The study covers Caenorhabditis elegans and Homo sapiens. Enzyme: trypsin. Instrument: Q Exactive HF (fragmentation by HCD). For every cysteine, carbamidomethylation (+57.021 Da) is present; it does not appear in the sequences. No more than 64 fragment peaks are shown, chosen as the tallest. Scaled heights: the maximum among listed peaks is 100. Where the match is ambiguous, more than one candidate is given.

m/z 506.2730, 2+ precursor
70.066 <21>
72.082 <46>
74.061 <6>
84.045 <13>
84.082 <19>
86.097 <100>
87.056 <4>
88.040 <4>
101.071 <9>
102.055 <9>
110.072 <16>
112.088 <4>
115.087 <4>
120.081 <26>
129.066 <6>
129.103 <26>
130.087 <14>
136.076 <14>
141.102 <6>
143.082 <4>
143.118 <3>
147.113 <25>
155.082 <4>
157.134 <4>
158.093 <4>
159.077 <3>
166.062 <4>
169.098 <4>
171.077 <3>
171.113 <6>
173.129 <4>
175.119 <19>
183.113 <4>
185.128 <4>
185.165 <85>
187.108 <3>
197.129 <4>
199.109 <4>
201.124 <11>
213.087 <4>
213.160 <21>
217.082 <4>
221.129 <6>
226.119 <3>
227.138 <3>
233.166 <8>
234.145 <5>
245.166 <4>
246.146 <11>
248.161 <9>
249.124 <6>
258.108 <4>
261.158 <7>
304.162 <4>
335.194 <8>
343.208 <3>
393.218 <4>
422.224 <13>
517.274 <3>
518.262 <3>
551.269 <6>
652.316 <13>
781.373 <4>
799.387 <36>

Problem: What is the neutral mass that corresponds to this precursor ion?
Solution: The neutral mass is 1010.531 Da, from (m/z − 1.00728) × 2.

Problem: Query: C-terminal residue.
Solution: Residue: lysine (K).

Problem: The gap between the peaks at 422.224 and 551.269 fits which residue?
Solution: The interval measures 129.045 and matches glutamate (E), residue mass 129.043.

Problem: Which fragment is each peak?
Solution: y1 +K 147.113, y2 +T 248.161, y3 +S 335.194, y4 +S 422.224, y5 +E 551.269, y6 +T 652.316, y7 +F 799.387, b2 +VI 213.160, y1-H2O 129.103, y1-NH3 130.087, y7-H2O 781.373, a2 185.165, internal ES 217.082, internal FT-CO 221.129, internal IF-CO 233.166, internal FT 249.124, internal IF 261.158, immonium V 72.082, immonium T 74.061, immonium E-H2O 84.045, immonium K-NH3 84.082, immonium L/I 86.097, immonium E 102.055, immonium F 120.081

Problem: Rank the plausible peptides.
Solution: VIFTESSTK (0.99)